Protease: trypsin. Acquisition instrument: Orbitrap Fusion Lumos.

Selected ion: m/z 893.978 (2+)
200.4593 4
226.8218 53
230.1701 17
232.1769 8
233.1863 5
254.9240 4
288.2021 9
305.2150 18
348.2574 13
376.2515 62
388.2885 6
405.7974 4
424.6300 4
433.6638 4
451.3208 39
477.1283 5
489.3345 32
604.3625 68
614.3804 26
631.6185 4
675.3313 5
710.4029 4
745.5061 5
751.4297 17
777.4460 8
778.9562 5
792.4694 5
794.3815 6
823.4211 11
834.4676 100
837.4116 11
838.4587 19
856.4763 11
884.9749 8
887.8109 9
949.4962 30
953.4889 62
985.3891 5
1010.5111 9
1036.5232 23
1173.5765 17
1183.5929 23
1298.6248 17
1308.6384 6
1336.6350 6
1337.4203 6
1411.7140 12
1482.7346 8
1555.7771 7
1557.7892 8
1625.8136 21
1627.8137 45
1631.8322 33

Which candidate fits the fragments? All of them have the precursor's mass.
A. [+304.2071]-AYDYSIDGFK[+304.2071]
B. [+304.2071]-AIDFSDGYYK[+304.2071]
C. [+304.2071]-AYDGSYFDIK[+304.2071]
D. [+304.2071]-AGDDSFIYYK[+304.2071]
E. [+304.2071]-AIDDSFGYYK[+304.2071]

Choose B, [+304.2071]-AIDFSDGYYK[+304.2071].

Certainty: very strong, 99%
Marked peaks: 451.32: y1+, 614.38: y2+, 777.45: y3+, 834.47: y4+, 949.50: y5+, 1036.52: y6+, 1183.59: y7+, 1298.62: y8+, 1411.71: y9+, 376.25: b1+, 489.33: b2+, 604.36: b3+, 751.43: b4+, 838.46: b5+, 953.49: b6+, 1010.51: b7+, 1173.58: b8+, 1336.64: b9+, 348.26: a1+, 1308.64: a9+, 884.97: precursor-H2O++, 305.22: cleaved tag